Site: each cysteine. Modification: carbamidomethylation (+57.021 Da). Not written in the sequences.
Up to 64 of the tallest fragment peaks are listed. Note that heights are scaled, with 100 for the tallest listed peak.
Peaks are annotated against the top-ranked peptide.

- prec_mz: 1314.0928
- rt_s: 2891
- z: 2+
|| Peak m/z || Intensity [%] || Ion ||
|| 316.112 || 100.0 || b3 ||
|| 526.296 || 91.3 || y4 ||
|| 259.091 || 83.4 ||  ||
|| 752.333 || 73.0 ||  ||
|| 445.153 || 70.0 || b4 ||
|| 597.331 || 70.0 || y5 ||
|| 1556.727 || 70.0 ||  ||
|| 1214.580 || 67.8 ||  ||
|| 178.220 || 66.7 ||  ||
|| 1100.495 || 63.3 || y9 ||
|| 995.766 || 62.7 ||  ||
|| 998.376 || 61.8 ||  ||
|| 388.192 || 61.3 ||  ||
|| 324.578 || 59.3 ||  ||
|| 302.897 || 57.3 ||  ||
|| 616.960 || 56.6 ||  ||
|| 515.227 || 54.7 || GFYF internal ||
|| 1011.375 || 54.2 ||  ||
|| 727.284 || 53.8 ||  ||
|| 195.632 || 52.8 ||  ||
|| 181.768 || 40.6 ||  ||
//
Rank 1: ADEEIGFYFNEVISDWDAHLEK (confidence 60%) or none of these (confidence 40%)

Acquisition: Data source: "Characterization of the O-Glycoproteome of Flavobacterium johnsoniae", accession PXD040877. The material is from Flavobacterium johnsoniae UW101. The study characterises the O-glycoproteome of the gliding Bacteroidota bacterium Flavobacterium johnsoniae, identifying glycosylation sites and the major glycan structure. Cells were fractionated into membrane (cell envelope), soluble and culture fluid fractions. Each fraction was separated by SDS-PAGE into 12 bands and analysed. Sample details: strain: UW101; material: soluble fraction; extract: SDS-PAGE gel bands, trypsin digest. Enzyme: trypsin. Measured on Orbitrap Fusion Lumos.